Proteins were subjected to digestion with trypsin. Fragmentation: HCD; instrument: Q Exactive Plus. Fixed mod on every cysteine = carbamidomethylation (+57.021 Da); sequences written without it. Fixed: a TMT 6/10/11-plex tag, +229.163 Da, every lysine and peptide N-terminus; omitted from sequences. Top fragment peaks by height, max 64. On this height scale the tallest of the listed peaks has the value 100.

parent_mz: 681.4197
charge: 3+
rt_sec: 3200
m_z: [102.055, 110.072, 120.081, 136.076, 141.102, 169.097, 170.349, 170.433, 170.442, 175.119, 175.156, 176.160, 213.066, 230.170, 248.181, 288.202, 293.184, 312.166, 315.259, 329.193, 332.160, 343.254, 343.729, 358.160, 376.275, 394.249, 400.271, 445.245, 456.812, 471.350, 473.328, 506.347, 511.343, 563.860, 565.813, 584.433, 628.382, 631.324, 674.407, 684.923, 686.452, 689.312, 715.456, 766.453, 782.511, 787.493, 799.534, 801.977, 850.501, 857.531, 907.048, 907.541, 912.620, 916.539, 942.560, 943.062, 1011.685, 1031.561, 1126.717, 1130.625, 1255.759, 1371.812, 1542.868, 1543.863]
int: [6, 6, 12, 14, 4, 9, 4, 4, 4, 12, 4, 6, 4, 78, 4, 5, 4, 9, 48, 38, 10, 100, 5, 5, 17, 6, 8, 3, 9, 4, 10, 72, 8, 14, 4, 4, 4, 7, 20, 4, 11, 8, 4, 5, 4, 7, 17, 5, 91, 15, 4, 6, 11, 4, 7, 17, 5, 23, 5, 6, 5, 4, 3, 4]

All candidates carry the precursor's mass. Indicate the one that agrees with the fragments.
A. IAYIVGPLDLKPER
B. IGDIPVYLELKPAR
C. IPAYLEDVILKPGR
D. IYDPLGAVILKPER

IPAYLEDVILKPGR, listed as C.

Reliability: secure, 99%
Fragment annotation:
y1	175.119
y3	329.193
y4	686.452
y4^2+	343.729
y5	799.534
y5^2+	400.271
y6	912.620
y6^2+	456.812
y7	1011.685
y7^2+	506.347
y8	1126.717
y8^2+	563.860
y9	1255.759
y9^2+	628.382
y10^2+	684.923
y11^2+	766.453
y12^2+	801.977
y13^2+	850.501
b1	343.254
b3	511.343
b4	674.407
b5	787.493
b6	916.539
b7	1031.561
b8	1130.625
b11^2+	857.531
y3-NH3	312.166
y5-NH3	782.511
a1	315.259
int(PA-CO)	141.102
int(PA)	169.097
int(PAY)	332.160
int(LED)	358.160
int(PAYL)	445.245
int(LK)	471.350
int(ILK)	584.433
int(PAYLED)	689.312
immonium E	102.055
immonium Y	136.076
tag ion	230.170